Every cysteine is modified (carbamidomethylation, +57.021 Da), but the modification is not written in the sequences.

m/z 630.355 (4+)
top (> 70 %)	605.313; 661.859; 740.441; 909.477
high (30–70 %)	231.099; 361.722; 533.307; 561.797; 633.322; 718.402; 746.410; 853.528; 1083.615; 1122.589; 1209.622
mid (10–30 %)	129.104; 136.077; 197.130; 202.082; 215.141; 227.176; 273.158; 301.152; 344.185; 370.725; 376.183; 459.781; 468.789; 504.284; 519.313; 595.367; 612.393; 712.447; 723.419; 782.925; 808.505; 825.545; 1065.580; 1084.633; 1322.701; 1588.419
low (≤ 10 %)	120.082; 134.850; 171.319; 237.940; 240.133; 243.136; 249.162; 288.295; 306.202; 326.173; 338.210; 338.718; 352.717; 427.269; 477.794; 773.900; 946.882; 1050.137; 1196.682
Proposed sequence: QLRLTQLTEILSGGVYIEKNDK
Conf.: 0.99
Calculated monoisotopic mass: 2517.3803 Da; Intensity explained: 86%; Bonds covered: 14 of 21; Neutral mass: 2517.391 Da; Order taken from the database: Q1-T5, G14-V15, N20-K22
Ions assigned: 605.313: y11++, 909.477: y7+, 740.441: b6+, 661.859: y12++, 633.322: y5+, 561.797: y10++, 746.410: y6+, 533.307: b9-H2O++, 1209.622: y11+, 718.402: y13++, 1122.589: y10+, 853.528: b7+, 1083.615: b9+, 231.099: int TE, 361.722: b6-H2O++, 468.789: b8-H2O++, 504.284: y4+, 1322.701: y12+, 197.130: int LT-H2O, 376.183: y3+, 215.141: int LT, 136.077: Imm-Y, 782.925: y14++, 612.393: b5+, 723.419: b6-NH3+, 370.725: b6++, 595.367: b5-NH3+, 301.152: int SGGV, 1065.580: y9+, 129.104: y1-H2O+, 344.185: int LTE, 712.447: a6+, 227.176: int IL, 202.082: int SGG, 773.900: y14-H2O++, 477.794: b8++, 243.136: int EI, 1196.682: b10+, 326.173: int LTE-H2O, 427.269: b7++

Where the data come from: Species: Homo sapiens. Digestion enzyme: trypsin. Fragmentation | HCD.